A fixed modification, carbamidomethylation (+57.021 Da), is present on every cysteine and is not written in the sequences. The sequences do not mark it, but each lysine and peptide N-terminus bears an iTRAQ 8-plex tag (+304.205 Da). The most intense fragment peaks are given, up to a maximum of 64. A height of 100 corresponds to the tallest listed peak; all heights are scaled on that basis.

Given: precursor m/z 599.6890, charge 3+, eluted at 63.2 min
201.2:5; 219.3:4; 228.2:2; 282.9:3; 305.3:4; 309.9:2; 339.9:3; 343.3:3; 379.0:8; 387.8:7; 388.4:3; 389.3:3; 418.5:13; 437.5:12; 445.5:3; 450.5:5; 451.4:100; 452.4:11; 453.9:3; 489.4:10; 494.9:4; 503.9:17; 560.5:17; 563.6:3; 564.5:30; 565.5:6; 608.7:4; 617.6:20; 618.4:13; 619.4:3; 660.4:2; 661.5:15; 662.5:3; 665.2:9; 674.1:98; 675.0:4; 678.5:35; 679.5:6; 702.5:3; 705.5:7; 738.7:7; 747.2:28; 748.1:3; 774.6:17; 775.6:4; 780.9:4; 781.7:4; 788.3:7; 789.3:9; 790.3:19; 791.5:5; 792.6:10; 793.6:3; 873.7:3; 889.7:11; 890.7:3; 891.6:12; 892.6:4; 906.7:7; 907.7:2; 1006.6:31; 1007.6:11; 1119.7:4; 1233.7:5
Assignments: y1 +K 451.4, y2 +L 564.5, y2++ 282.9, y3 +N 678.5, y3++ 339.9, y4 +L 791.5, y5 +D 906.7, y5++ 453.9, b1 +L 418.5, b2 +A 489.4, b4 +ES 705.5, b5 +S 792.6, b6 +V 891.6, b7 +D 1006.6, b8 +L 1119.7, b8++ 560.5, b9 +N 1233.7, b9++ 617.6, b10++ +L 674.1, y3-NH3 661.5, y5-NH3 889.7, b6-H2O 873.7, b6-H2O++ 437.5, b10-H2O++ 665.2, y4-NH3 or b5-H2O 774.6, y1 isotope 452.4, y2 isotope 565.5, y3-NH3 isotope 662.5, y3 isotope 679.5, b5 isotope 793.6, y5-NH3 isotope 890.7, b6 isotope 892.6, y5 isotope 907.7, b7 isotope 1007.6
Proposed peptides:
- LAESSVDLNLK [very strong]
Mods: only the fixed ones; Matched intensity: 74%; Backbone bonds with an ion: 9 of 10; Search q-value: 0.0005; Source protein: Ubiquitin-like modifier-activating enzyme ATG7 (Atg7, Q641Y5); Location: 324-334; Measured neutral mass: 1796.045 Da; Residues whose order the peaks leave open: E3-S4

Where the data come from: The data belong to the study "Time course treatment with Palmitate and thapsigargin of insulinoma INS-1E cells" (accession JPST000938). The material is from Rattus rattus. Experimental condition: material: INS-1E insulinoma cells; strain: INS-1E. Proteins were digested with trypsin. Fragmentation was carried out by CID, with LTQ Orbitrap Velos as the instrument. MS2 resolution: low (0.5 m/z tolerance).